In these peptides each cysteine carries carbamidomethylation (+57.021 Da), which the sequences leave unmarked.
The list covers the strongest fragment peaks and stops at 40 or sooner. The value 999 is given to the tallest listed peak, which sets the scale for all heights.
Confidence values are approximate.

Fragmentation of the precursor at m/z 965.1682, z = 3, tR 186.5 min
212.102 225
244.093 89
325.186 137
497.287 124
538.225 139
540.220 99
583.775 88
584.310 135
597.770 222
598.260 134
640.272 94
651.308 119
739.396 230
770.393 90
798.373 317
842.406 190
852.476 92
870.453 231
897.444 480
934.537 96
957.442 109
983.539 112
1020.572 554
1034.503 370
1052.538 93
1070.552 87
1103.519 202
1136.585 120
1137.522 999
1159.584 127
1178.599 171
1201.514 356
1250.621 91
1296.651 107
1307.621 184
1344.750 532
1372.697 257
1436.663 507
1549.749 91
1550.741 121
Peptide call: HGDEVLFVHCIELPNLPAISFTSGLK
How sure: 0.90
Modifications: only the fixed ones; Formula: C132H205N33O38S; Explained intensity: 53%; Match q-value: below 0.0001; Protein: Usp domain-containing protein (A0A5K4FGW4); Position in protein: 34-59; Precursor neutral mass: 2892.483 Da; Order taken from the database: H1-V5, P14-L16, P17-A18, S20-K26
Assignments: 739.40: y7, 852.48: y8, 1020.57: y10, 1344.75: y13, 538.23: b5, 651.31: b6, 798.37: b7, 897.44: b8, 1034.50: b9, 597.77: b10^2, 1307.62: b11, 1436.66: b12, 1549.75: b13, 212.10: internal-PN, 325.19: internal-LPN, 497.29: internal-LFVH, 540.22: internal-HCIE, 1550.74: b13 M+1

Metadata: Taxon: Schistosoma mansoni. Recorded for this sample: material: male head; time: adult, 45 days after mouse infection; sex: male. enzyme=trypsin.